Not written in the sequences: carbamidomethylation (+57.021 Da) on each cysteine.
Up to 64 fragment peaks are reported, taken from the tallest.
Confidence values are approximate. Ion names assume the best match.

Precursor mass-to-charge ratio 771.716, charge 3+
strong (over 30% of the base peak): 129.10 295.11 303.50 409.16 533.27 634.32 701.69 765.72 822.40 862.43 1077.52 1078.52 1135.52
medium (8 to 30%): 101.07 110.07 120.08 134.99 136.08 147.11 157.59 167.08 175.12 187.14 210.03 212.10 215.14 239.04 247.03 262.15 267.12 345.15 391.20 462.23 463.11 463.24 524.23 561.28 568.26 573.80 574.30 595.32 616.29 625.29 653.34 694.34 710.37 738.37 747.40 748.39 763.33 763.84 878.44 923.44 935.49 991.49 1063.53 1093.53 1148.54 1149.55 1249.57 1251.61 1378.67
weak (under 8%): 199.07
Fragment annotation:
imm(Q): 101.07
imm(H): 110.07
y1: 175.12
a2: 215.14
y2: 262.15
y3: 391.20
y4: 462.23
y5: 533.27
b10-H2O++: 573.80
b10-NH3++: 574.30
y6: 634.32
b12-NH3++: 653.34
y7: 747.40
p-H2O+++: 765.72
b7: 822.40
y8: 862.43
b8: 935.49
y10: 1078.52
y11: 1149.55
Best hit: LEHTINNLQTASEN[Deamidated]LTAAESR [probable]
Modifications: deamidation on N14
Chemical formula: C95H157N29O38
Calculated mass: 2312.1244 Da
Explained intensity: 38%
Protein: Flagellin (KB449_35815, A0ABT6TU15)
Residues: 476-496
Observed mass: 2312.126 Da

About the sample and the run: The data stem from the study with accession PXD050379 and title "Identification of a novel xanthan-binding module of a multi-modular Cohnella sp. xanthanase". This sample is of Cohnella sp. origin. Proteins were proteolysed with trypsin. Spectra were acquired by HCD fragmentation; the instrument was Q Exactive HF.